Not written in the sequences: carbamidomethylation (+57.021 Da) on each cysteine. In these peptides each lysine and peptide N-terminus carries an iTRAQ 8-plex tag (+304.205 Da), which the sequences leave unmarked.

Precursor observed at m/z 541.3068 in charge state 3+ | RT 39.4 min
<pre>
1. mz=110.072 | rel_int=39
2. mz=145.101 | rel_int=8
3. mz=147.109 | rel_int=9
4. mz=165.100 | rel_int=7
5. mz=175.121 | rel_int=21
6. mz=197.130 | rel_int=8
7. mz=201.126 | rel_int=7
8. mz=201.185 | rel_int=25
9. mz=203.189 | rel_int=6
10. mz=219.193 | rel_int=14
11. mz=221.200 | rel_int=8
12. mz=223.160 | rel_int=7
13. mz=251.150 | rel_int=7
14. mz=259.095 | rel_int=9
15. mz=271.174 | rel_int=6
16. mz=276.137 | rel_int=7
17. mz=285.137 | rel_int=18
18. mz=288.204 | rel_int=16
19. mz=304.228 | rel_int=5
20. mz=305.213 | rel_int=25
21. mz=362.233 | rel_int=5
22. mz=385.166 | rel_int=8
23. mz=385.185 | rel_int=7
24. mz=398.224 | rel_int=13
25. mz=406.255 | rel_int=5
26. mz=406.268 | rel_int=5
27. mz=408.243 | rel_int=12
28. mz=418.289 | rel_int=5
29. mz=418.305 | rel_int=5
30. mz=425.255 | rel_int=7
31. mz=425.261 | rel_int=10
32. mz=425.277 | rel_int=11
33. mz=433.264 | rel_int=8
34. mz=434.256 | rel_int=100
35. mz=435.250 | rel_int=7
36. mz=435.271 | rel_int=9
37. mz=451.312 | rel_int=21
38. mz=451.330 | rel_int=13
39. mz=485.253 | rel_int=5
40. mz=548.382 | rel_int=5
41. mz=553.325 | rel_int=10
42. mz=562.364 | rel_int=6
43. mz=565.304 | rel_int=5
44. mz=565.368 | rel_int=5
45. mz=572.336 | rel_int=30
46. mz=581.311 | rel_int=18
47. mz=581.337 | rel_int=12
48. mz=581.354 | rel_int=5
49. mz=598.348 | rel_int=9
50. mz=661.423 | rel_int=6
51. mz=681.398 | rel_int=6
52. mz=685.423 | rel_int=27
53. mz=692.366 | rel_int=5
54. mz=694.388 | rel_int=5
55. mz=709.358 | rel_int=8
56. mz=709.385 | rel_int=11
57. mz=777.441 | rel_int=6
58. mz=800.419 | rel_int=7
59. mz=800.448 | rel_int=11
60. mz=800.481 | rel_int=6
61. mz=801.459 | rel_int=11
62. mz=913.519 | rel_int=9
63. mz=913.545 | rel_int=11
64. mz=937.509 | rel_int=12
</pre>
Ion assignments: 175.121 [y1], 288.204 [y2], 425.261 [y3], 572.336 [y4], 685.423 [y5], 800.448 [y6], 913.519 [y7], 434.256 [b1], 581.337 [b2], 709.385 [b3], 937.509 [b5], 271.174 [y2-NH3], 408.243 [y3-NH3], 692.366 [b3-NH3], 406.255 [a1], 553.325 [a2], 681.398 [a3], 251.150 [int HL], 276.137 [int FQ], 285.137 [int FH], 398.224 [int LFH], 110.072 [imm H], 305.213 [whole tag]
Best hit: EFQLDLFHLR (confidence 99%)
Modified residues: only the fixed ones | Molecular formula: C69[13C]7H116N19[15N]O19 | Mass error: +3.4 ppm | Bond coverage: 9 of 9 | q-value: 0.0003 | Organism: Arachis hypogaea

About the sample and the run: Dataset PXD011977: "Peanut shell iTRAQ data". Sample organism: Arachis hypogaea. Experimental condition: run type: fraction series; material: shell; extract: high-pH reversed-phase peptide fraction; itraq channels: mixed treatment conditions. The proteins were cleaved with trypsin. The peptides were measured on TripleTOF 5600.